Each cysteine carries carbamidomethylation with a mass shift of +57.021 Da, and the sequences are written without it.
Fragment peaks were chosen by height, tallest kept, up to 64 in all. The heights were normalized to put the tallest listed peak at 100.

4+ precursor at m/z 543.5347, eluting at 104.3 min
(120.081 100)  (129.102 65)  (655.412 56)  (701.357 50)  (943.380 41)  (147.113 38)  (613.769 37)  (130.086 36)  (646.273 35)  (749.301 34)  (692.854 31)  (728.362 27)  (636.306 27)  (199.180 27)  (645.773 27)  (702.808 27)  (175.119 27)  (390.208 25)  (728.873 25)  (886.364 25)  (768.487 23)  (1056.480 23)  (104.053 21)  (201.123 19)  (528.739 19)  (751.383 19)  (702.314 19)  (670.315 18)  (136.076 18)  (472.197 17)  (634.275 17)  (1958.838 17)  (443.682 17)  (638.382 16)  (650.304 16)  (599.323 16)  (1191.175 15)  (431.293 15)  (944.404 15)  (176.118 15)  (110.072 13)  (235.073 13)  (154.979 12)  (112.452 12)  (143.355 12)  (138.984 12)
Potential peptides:
- KNIVSLLLSM[+15.9949]LGHDEDNTR: secure
Calculated mass: 2170.1052 Da; Intensity explained: 43%; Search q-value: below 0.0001; Protein: Stalled ribosome sensor GCN1 (GCN1, Q92616); Residues: 2425-2443; Species: Homo sapiens; Order not fixed by the main ion series: K1-L6, S9-M10, E15-D16, N17-T18
Peak identities: imm. M = 104.053, imm. H = 110.072, y1 = 175.119, y3 = 390.208, y7 2+ = 443.682, y8 2+ = 472.197, y9 2+ = 528.739, y11-CH4SO 2+ = 613.769, y5 = 634.275, b6-NH3 = 638.382, y11 2+ = 645.773, y11 2+ isotope = 646.273, b6 = 655.412, y12-CH4SO 2+ = 670.315, y12 2+ = 702.314, y6 = 749.301, b7 = 768.487, y7 = 886.364, y8 = 943.380, y9 = 1056.480

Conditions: The material is from Homo sapiens. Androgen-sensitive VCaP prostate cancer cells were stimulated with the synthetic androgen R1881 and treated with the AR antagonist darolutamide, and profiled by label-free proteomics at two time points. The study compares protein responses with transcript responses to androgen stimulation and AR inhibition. Sample conditions: strain: VCaP; material: prostate cancer cell line. The digestion used trypsin. Instrument: Q Exactive Plus (fragmentation by HCD).